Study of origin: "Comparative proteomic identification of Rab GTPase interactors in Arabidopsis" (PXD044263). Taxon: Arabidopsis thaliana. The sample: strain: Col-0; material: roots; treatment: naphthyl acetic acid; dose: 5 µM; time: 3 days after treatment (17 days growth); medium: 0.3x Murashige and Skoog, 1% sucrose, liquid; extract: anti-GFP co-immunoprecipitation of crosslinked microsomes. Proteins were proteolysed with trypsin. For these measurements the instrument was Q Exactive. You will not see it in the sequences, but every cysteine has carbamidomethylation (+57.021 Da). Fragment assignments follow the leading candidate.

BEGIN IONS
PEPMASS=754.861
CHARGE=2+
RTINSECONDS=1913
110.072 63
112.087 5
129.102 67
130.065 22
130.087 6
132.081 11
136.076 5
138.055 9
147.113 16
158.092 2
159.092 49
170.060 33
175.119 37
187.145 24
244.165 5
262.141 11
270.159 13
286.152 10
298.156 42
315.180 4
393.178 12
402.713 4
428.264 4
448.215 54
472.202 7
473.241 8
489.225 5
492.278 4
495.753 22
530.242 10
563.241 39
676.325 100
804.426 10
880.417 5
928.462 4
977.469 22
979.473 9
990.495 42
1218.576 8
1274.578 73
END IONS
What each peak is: {"110.07": "immonium H", "129.10": "y1-H2O", "130.09": "y1-NH3", "147.11": "y1", "187.15": "a2", "262.14": "y2", "393.18": "y3", "530.24": "y4", "880.42": "b8", "928.46": "y8", "979.47": "b9"}
ID: TLDNHAEVVHMDK (firm, 99%)
Explained intensity: 26%
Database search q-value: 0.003